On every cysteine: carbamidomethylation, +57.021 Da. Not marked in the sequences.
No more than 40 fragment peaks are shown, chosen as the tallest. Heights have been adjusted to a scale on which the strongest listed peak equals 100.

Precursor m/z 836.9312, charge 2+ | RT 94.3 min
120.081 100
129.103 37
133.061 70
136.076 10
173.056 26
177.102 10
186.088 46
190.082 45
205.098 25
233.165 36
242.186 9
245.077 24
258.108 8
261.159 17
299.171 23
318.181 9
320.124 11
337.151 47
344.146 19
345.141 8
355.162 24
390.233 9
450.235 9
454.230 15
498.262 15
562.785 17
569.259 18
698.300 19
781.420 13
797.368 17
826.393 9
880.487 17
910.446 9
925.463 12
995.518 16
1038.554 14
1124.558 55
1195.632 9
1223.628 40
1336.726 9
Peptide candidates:
* ANVKPEQIDEVIFGN | 99%
Modifications: none
Bond coverage: 8 of 14
Residues whose order the peaks leave open: A1-N2, V3-I8
Fragment matches:
F immonium	120.081
y(1)	133.061
b(10)	1124.558
y(3)	337.151
b(2)	186.088
y(2)	190.082
b(11)	1223.628
internal-IF-CO	233.165
y(2)-NH3	173.056
internal-FG	205.098
internal-DE	245.077
internal-PEQ	355.162
internal-DEV	344.146
internal-IF	261.159
b(10)^2	562.785
b(8)	880.487
b(9)	995.518
b(9)^2	498.262
y(3)-NH3	320.124
internal-FG-CO	177.102
internal-IFG	318.181
a(11)	1195.632
y(4)	450.235
internal-EQ	258.108

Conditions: The sample: organism: Clostridium kluyveri-dominated enrichment culture; material: cell pellet; medium: mineral medium. Digestion: trypsin. Acquisition: HCD on Q Exactive.